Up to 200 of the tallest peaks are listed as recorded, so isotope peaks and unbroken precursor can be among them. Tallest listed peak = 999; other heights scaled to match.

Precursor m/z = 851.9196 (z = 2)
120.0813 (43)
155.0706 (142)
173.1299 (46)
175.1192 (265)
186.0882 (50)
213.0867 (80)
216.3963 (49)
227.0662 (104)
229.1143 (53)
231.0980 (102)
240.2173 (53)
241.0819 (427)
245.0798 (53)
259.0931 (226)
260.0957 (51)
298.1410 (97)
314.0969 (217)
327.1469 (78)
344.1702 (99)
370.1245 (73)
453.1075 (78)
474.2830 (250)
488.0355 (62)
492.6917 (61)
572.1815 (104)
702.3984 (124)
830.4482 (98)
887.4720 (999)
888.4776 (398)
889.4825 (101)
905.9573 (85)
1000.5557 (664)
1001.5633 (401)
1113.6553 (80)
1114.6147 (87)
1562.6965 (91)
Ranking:
#1 EEEDSLLGQVEIWR (0.99)
Formula: C74H115N19O27
Monoisotopic mass: 1701.8210 Da
Matched intensity: 75%
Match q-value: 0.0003
Precursor neutral mass: 1701.825 Da
Ion assignments: 175.1192 (y1) | 186.0882 (internal-GQ) | 231.0980 (a2) | 241.0819 (b2-H2O) | 259.0931 (b2) | 260.0957 (b2 isotope) | 344.1702 (y2-NH3) | 370.1245 (b3-H2O) | 474.2830 (y3) | 572.1815 (b5-H2O) | 702.3984 (y5) | 830.4482 (y6) | 887.4720 (y7) | 888.4776 (y7 isotope) | 889.4825 (y7 2nd isotope) | 1000.5557 (y8) | 1001.5633 (y8 isotope) | 1113.6553 (y9)

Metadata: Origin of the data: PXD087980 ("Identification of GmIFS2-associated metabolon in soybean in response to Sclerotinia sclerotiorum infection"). The sample under study is from Glycine max. Experimental condition: strain: Williams 82; material: stem; genotype: GmIFS2-YFP transgenic; treatment: Sclerotinia sclerotiorum infection; extract: anti-GFP co-immunoprecipitation. The proteins underwent trypsin digestion. The mass spectrometer used for acquisition was Q Exactive.